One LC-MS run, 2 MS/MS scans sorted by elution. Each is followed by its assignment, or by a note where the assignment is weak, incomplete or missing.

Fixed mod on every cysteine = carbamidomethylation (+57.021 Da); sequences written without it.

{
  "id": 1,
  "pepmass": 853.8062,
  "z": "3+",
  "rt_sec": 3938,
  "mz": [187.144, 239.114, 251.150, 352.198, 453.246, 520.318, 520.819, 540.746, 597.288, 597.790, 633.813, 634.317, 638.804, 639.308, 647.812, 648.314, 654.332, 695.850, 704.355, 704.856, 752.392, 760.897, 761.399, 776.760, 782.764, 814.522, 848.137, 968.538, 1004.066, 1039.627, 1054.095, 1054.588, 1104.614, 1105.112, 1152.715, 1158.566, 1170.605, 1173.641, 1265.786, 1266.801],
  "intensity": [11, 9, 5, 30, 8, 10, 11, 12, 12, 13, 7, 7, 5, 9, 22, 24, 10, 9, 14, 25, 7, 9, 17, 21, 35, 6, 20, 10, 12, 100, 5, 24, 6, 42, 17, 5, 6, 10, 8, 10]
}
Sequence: TLHTTASNW(diox)LHLIPQTLSPLKR, probability 30%
Annotation: a2 187.14 | int. HT 239.11 | int. LH 251.15 | b3 352.20 | b4 453.25 | y9^2+ 520.32 | y9^2+ isotope 520.82 | b11-18^2+ 638.80 | b11^2+ 647.81 | b11^2+ isotope 648.31 | b12^2+ 704.36 | b13^2+ 760.90 | y7 814.52 | precursor-17^3+ 848.14 | y9 1039.63 | y18^2+ 1054.10 | y19^2+ 1104.61 | y10 1152.72 | y11 1265.79

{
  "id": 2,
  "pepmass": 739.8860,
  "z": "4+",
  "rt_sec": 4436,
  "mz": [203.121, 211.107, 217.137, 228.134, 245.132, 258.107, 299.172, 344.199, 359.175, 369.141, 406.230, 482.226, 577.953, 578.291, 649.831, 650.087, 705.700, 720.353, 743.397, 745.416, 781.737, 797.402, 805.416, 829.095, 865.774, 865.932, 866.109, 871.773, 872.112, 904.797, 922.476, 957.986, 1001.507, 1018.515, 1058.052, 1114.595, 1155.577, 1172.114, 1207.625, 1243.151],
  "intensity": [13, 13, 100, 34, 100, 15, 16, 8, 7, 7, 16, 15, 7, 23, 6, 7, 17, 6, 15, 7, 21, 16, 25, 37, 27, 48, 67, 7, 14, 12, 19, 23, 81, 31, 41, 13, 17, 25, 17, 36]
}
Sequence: LMVQAADLLSAIHTSLHHGIQAQN(deam)GTTK, probability 95%
Mods: deamidation on N24
Elemental formula: C127H210N38O41S
Share of listed intensity explained: 83%
Annotation: a2 217.14 | int. VQ 228.13 | b2 245.13 | int. AAD 258.11 | int. VQA 299.17 | b3 344.20 | int. MVQ 359.18 | y4 406.23 | y11^2+ 578.29 | y20^3+ 705.70 | y7 720.35 | y21^3+ 743.40 | y22^3+ 781.74 | y15^2+ 797.40 | y23^3+ 805.42 | y24^3+ 829.10 | y16^2+ 865.93 | y25^3+ 871.77 | y25^3+ isotope 872.11 | y26^3+ 904.80 | y17^2+ 922.48 | y18^2+ 957.99 | y19^2+ 1001.51 | y10 1018.52 | y20^2+ 1058.05 | y21^2+ 1114.60 | y11 1155.58 | y22^2+ 1172.11 | y23^2+ 1207.63 | y24^2+ 1243.15

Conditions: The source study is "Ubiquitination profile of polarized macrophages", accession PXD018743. Species: Mus musculus. Sample conditions: material: macrophages; treatment: interleukin-4; extract: K-ε-GG ubiquitin remnant peptide enrichment. Protein digestion was performed with trypsin. Run on Q Exactive, fragmented with HCD.